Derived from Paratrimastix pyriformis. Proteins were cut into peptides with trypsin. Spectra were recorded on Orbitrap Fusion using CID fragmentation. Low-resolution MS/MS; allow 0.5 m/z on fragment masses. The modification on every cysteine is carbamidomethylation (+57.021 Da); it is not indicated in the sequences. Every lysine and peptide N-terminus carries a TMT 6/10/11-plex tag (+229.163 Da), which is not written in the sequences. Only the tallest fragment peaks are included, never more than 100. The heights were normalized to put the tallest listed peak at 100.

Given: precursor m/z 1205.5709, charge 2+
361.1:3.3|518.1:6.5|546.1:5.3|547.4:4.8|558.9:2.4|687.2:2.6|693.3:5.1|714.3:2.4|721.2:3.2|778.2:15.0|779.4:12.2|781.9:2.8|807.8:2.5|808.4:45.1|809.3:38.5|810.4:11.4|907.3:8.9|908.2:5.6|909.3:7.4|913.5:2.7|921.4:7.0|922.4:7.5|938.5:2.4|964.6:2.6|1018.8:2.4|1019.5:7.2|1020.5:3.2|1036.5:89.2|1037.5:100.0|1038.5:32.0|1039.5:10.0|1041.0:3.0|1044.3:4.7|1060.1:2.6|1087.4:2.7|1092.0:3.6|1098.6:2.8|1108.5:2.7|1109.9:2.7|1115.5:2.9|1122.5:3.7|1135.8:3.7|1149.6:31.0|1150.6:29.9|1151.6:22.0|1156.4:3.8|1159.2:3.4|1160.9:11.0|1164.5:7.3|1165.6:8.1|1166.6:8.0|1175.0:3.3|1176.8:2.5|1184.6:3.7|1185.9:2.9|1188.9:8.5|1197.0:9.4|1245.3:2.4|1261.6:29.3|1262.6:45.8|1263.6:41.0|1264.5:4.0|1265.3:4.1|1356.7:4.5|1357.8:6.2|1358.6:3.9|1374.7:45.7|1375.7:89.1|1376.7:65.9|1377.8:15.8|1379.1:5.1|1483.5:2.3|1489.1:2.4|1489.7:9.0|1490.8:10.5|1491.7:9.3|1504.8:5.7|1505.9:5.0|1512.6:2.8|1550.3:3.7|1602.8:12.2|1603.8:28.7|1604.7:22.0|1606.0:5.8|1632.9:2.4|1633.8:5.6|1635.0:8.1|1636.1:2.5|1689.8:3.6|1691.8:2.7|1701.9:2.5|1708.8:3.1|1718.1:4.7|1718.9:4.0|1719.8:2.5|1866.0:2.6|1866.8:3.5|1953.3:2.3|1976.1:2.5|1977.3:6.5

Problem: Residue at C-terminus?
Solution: Arginine, written R.

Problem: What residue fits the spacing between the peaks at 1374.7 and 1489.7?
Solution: Observed 115.0, residue mass 115.0, matched to aspartate (D).

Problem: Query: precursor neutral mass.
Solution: First m/z − 1.00728, then × 2: 2409.127 Da.

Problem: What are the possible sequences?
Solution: MGQFDIDLPGAEEGWVCTR (99%)

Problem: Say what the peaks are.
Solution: 693.3 (b4), 778.2 (y6), 808.4 (b5), 907.3 (y7), 908.2 (y7 isotope), 921.4 (b6), 1036.5 (y8 or b7), 1149.6 (b8), 1164.5 (y10), 1261.6 (y11), 1374.7 (y12), 1489.7 (y13), 1490.8 (y13 isotope), 1602.8 (y14), 1632.9 (b13), 1689.8 (b14)

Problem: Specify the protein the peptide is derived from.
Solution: glutamate--tRNA ligase (PAPYR_6554, A0ABQ8UM84), residues 228 to 246.